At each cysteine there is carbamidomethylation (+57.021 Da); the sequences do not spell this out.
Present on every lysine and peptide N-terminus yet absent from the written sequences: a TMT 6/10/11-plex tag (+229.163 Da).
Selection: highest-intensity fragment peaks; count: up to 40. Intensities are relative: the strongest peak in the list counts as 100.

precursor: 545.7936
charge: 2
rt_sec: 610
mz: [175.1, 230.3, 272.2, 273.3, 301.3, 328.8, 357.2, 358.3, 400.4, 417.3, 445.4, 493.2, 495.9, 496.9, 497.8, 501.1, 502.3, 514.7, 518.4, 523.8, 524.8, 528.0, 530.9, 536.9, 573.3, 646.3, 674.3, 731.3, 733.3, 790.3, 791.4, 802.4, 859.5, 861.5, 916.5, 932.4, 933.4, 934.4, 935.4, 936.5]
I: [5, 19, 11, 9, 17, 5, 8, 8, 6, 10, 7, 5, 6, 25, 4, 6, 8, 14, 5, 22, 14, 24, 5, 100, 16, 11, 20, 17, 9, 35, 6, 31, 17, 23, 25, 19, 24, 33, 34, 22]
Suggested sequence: AGSGATGAGGR - high
Modifications: only the fixed ones
Molecular formula: C40[13C]4H76N15[15N]O16
Calculated monoisotopic mass: 1089.5730 Da
Precursor mass error: -0.3 ppm
Share of listed intensity explained: 53%
Backbone bonds with an ion: 10 of 10
Source protein: Transcriptional repressor scratch 1 (Scrt1, Q99M85)
Residues whose order the peaks leave open: none
Fragment matches: [(175.1, "y1"), (518.4, "y6"), (646.3, "y8"), (733.3, "y9"), (790.3, "y10"), (301.3, "b1"), (445.4, "b3"), (502.3, "b4"), (573.3, "b5"), (674.3, "b6"), (731.3, "b7"), (802.4, "b8"), (859.5, "b9"), (916.5, "b10"), (272.2, "y3-NH3"), (501.1, "y6-NH3"), (358.3, "b2 or y9-H2O 2+"), (417.3, "y5 or a3"), (536.9, "parent-H2O 2+"), (791.4, "y10 13C")]

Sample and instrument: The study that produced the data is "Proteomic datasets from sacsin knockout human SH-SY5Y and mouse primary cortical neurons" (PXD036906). Source organism: Mus musculus. Digestion enzyme: trypsin. Fragmentation type: CID. The fragment scans are low resolution (about ±0.5 m/z).